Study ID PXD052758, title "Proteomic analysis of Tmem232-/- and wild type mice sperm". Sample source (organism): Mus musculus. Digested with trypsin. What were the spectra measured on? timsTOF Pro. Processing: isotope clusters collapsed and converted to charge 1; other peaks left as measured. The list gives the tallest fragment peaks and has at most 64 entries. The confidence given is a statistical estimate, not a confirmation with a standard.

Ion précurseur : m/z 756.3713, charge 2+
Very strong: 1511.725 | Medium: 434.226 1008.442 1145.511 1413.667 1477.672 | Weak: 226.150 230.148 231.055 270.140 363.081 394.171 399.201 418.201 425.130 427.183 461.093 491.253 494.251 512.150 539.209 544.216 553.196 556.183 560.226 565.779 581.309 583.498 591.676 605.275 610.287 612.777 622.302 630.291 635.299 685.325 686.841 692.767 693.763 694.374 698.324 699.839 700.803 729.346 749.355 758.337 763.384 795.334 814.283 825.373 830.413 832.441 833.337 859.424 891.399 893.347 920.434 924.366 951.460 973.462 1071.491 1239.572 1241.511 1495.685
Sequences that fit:
1. [Delta:H(2)C(2)]-NIIHGSDSVESAEK - very low
Identified fragments: y4 = 434.226; b12-17^2 = 610.287; y7 = 749.355; b7 = 763.384; y10 = 1008.442; y11 = 1145.511